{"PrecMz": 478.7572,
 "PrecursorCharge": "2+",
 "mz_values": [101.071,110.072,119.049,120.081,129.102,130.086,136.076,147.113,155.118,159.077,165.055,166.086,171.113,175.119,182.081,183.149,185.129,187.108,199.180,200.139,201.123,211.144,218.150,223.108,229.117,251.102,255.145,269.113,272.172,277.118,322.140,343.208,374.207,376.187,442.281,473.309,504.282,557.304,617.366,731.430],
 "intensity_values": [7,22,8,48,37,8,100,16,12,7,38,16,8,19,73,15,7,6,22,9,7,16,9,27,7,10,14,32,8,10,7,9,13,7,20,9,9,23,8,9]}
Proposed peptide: KVEFLASY [99%]
Calculated monoisotopic mass: 955.5015 Da
Precursor error: -1.7 ppm
Explained intensity: 48%
Source protein: 60S ribosomal protein L6 (NCU02707, Q7SH22)
Residues: 177-184
Taxon: Neurospora crassa
Specificity: one end was not made by the enzyme
Residues whose order the peaks leave open: K1-F4
Fragment matches: immonium F at 120.08; immonium Y at 136.08; int AS at 159.08; y1+ at 182.08; int LA at 185.13; int VE-CO at 201.12; b2-NH3+ at 211.14; int VE at 229.12; y2-H2O+ at 251.10; y2+ at 269.11; int EF at 277.12; y3-H2O+ at 322.14; int VEF at 376.19; b4+ at 504.28; b5+ at 617.37

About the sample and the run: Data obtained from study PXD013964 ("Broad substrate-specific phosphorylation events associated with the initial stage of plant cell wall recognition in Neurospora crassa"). The sample was prepared from Neurospora crassa. Recorded for this sample: strain: FGSC 2489; genotype: wild type; medium: Vogel's salts, pre-grown on 2% sucrose; treatment: glucomannodextrins; dose: 2 mM; time: 2 minute. The digesting enzyme was trypsin. The measurements were made on Q Exactive.